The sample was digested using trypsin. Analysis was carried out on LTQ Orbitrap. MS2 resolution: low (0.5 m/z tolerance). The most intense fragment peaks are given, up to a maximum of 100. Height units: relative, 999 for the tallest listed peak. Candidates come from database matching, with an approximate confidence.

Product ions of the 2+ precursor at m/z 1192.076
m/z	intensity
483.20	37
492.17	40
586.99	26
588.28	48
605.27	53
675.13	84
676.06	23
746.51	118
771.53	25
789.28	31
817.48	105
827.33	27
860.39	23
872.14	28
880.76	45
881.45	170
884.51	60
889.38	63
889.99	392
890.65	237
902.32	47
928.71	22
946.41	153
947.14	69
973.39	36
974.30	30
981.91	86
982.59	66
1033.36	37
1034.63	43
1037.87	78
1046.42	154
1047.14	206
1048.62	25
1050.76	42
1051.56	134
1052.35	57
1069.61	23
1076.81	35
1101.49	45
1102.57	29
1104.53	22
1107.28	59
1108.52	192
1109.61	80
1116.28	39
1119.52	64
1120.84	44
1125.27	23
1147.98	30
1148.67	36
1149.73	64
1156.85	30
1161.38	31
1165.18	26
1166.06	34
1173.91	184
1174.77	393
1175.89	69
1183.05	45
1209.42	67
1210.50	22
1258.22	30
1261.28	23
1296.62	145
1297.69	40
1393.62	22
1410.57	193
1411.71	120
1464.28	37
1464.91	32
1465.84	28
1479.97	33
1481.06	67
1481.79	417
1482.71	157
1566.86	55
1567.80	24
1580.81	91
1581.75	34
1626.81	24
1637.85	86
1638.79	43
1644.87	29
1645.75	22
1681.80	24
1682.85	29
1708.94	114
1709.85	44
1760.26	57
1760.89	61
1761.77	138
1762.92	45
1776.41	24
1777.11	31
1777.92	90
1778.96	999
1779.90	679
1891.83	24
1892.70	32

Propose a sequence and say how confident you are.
{"YQEALPTVANSTGPHAASC(cam)FGAK(+6)": "confident"}

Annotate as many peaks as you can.
746.51 y7; 817.48 y8; 884.51 b8-H2O; 889.99 y18++; 946.41 y19++; 981.91 y20++; 1034.63 y10-NH3; 1046.42 y21++; 1051.56 y10; 1069.61 b10-H2O; 1108.52 y11; 1109.61 y11 13C; 1174.77 b11; 1175.89 b11 13C; 1296.62 y13; 1297.69 y13 13C; 1393.62 y14-NH3; 1410.57 y14; 1481.79 y15; 1482.71 y15 13C; 1566.86 b15; 1567.80 b15 13C; 1580.81 y16; 1581.75 y16 13C; 1637.85 b16; 1638.79 b16 13C; 1681.80 y17; 1682.85 y17 13C; 1708.94 b17; 1709.85 b17 13C; 1760.89 y18-H2O; 1777.92 b18-H2O; 1778.96 y18; 1779.90 y18 13C

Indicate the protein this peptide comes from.
Catenin delta-1 (Ctnnd1, P30999), residues 600 to 622 (other genes whose proteins hold it: 2).